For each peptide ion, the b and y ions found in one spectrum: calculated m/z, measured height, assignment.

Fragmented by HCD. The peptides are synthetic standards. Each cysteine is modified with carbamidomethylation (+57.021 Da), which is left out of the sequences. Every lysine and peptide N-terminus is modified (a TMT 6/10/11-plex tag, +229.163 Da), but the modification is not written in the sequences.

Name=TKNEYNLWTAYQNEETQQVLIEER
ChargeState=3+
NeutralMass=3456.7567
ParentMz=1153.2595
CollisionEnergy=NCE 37
175.1190  140 y1; 304.1616  180 y2; 331.2179  20 b1; 401.7630  30 b3(2+); 433.2041  150 y3; 466.2843  90 b4(2+); 546.2882  120 y4; 547.8160  140 b5(2+); 604.8374  999 b6(2+); 659.3723  170 y5
661.3795  689 b7(2+); 754.4191  230 b8(2+); 758.4407  90 y6; 802.5187  40 b3; 804.9429  250 b9(2+); 840.4615  150 b10(2+); 886.4993  80 y7; 921.9932  40 b11(2+); 931.5613  50 b4; 986.0225  20 b12(2+)
1014.5579  50 y8; 1094.6246  40 b5; 1107.5652  20 b14(2+); 1115.6055  130 y9; 1208.6676  120 b6; 1244.6481  100 y10; 1321.7516  90 b7; 1373.6907  50 y11; 1487.7336  90 y12; 1507.8309  30 b8
1778.8556  20 y14

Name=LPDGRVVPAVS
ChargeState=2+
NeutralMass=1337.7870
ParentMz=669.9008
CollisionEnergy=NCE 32
205.1183  30 y2; 343.2543  529 b1; 373.2082  130 y4; 384.7319  60 b5(2+); 434.2661  30 b6(2+); 472.2766  20 y5; 483.8003  150 b7(2+); 532.3267  40 b8(2+); 555.3340  440 b3; 567.8453  220 b9(2+)
617.3795  450 b10(2+); 784.4676  649 y8; 867.5250  20 b6; 899.4945  30 y9; 966.5934  90 b7; 996.5472  999 y10; 1134.6832  50 b9

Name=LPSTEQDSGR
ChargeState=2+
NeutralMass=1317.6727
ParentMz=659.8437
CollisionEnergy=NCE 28
175.1190  60 y1; 232.1404  10 y2; 319.1725  649 y3; 343.2543  999 b1; 440.3070  10 b2; 488.7202  80 y9(2+); 527.3391  10 b3; 562.2579  90 y5; 628.3867  40 b4; 691.3005  10 y6
757.4293  70 b5; 885.4879  20 b6; 976.4330  599 y9; 1000.5148  260 b7; 1087.5469  10 b8; 1144.5684  20 b9

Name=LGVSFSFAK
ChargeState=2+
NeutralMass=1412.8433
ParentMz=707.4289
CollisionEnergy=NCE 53
343.2543  719 b1; 376.2757  300 y1; 400.2757  999 b2; 447.3128  160 y2; 499.3441  310 b3; 586.3762  230 b4; 594.3813  50 y3; 681.4133  40 y4; 733.4446  60 b5; 820.4766  40 b6

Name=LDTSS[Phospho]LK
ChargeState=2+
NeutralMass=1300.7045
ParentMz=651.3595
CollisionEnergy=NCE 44
343.2543  360 b1; 376.2757  889 y1; 458.2812  999 b2; 489.3598  250 y2; 559.3289  250 b3; 646.3609  90 b4